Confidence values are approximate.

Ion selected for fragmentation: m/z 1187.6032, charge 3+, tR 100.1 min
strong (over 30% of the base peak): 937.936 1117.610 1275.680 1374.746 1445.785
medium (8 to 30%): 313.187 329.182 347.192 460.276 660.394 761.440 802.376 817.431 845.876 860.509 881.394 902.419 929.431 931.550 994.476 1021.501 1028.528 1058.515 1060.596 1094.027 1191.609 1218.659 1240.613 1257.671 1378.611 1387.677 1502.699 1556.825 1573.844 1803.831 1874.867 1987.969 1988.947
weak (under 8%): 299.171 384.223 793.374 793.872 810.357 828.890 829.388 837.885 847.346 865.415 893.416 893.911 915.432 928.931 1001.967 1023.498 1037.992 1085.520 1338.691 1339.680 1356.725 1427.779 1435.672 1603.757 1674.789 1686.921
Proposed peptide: LAAQNYRPNPDFDTAEAIQAVGTGEAVTSLLEAK
Match probability: 98%
Elemental formula: C155H246N42O54; Monoisotopic mass: 3559.7795 Da; Mass error: +2.3 ppm; Share of listed intensity explained: 84%; Bond coverage: 23 of 33; Protein's organism: Paracoccus denitrificans
Matched peaks:
- y13, 1275.680
- y14, 1374.746
- b17++, 937.936
- y11, 1117.610
- y15, 1445.785
- y12, 1218.659
- b16++, 902.419
- y7, 761.440
- y16, 1573.844
- b20++, 1094.027
- b7, 817.431
- b18, 1987.969
- b9, 1028.528
- y16-NH3, 1556.825
- b17, 1874.867
- y9, 931.550
- b16, 1803.831
- b19++, 1058.515
- b13, 1502.699
- b18++, 994.476
- b14++, 802.376
- y4, 460.276
- y8, 860.509
- y6, 660.394
- b17-NH3++, 929.431
- y10, 1060.596
- y3-H2O, 329.182
- internal-AIQ, 313.187
- y13-H2O, 1257.671
- b11, 1240.613
- b12, 1387.677
- y3, 347.192
- b4, 384.223
- b16-NH3++, 893.911
- b15, 1674.789
- b15-NH3++, 829.388
- b17-H2O++, 928.931
- b14-NH3++, 793.872
- y17, 1686.921
- b15-H2O++, 828.890
- y14-H2O, 1356.725
- b20-NH3++, 1085.520
- b14, 1603.757
- internal-QAV, 299.171
- b14-H2O++, 793.374
- b16-H2O++, 893.416
- y15-H2O, 1427.779

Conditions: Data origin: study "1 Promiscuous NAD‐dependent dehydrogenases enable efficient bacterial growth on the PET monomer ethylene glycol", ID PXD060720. The sample originates from Paracoccus denitrificans SD1. Sample conditions: material: cells. The digesting enzyme was trypsin. The mass spectrometer used was Orbitrap Exploris 480, with HCD as the fragmentation method.